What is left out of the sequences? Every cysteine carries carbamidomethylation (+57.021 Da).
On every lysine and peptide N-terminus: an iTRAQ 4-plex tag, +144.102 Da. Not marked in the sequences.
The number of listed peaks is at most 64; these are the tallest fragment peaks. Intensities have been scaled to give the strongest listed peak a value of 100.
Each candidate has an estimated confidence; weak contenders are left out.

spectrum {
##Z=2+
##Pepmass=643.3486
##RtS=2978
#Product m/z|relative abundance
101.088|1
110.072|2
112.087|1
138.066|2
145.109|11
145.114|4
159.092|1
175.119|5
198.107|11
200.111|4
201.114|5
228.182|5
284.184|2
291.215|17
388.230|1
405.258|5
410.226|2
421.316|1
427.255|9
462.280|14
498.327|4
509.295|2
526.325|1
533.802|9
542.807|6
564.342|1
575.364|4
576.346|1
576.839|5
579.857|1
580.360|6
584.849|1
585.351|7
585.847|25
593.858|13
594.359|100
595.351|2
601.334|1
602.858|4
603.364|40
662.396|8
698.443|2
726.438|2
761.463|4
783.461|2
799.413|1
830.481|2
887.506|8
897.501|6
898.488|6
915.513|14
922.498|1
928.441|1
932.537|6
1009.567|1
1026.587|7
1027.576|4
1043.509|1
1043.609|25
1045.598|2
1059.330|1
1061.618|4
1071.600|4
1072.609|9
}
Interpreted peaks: 291.215 y_1 +K, 405.258 y_2 +N, 462.280 y_3 +G, 575.364 y_4 +L, 662.396 y_5 +S, 761.463 y_6 +V, 388.230 y_2-17, 830.481 y_7-98, 887.506 y_8-98, 427.255 b_3-98, 526.325 b_4-98, 726.438 b_6-98, 783.461 b_7-98, 897.501 b_8-98, 594.359 p-98^2+, 112.087 imm(R-17), 145.109 intact tag
Plausible peptides: {"RGS(ph)VSLGNK": "very high, 99%"}
PTMs: phosphorylation on S3
Molecular formula: C45[13C]6H93N16[15N]2O18P
Calculated monoisotopic mass: 1284.6795 Da
Matched intensity: 42%
Bonds covered: 6 of 8
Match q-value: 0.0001
Source protein: Sorbitol dehydrogenase (Sord, Q64442)
Neutral mass: 1284.683 Da
Residues the ladder does not order: R1-S3

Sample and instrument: The sample comes from Mus musculus. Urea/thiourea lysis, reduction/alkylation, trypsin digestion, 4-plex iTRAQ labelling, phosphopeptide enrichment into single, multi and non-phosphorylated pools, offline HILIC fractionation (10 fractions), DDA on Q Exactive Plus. Recorded for this sample: material: primary astrocytes; extract: singly phosphorylated peptides; fraction: 2. The protease used was trypsin.